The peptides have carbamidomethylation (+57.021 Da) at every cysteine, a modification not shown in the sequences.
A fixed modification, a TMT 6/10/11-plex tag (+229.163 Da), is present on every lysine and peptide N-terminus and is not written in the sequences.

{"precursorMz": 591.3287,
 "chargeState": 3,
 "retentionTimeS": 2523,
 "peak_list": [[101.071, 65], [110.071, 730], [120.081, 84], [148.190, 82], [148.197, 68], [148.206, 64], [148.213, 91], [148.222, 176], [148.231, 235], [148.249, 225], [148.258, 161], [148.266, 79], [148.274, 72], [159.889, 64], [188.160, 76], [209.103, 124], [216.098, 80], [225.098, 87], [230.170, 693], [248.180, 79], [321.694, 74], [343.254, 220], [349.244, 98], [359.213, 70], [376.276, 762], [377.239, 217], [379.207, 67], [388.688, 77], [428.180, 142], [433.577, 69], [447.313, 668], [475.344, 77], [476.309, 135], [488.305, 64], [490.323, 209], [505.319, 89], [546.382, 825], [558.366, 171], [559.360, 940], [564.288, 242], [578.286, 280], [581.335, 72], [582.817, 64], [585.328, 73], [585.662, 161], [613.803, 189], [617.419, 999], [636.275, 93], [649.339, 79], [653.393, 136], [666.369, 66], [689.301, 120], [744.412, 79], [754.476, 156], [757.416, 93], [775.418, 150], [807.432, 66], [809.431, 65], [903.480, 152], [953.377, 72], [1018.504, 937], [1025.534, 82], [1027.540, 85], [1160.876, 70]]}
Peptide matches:
* FVDPSQDHAVAK - 0.99
Mods: only the fixed ones | Chemical formula: C74[13C]8H128N18[15N]2O23 | Explained intensity: 60% | Protein: Afadin, adherens junction formation factor (AFDN, A0ABI7ZT48) | Residues: 457-468 | Species: Felis catus | Neutral mass: 1770.964 Da
Annotation: 101.071 Q immonium; 110.071 H immonium; 120.081 F immonium; 209.103 internal HA; 216.098 internal SQ; 230.170 whole tag; 349.244 a1; 376.276 y1; 377.239 b1; 379.207 internal HAVA; 428.180 internal DPSQ; 447.313 y2; 476.309 b2; 546.382 y3; 578.286 b8^2; 582.817 y9-17^2; 585.328 precursor-18^3; 613.803 b9^2; 617.419 y4; 636.275 internal PSQDHA; 754.476 y5; 775.418 b5; 903.480 b6; 1018.504 b7

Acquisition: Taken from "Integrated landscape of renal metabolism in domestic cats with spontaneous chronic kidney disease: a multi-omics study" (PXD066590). Sample from Felis catus. Sample conditions: material: kidney medulla. Digestion enzyme: trypsin. Data acquired on Orbitrap Fusion Lumos.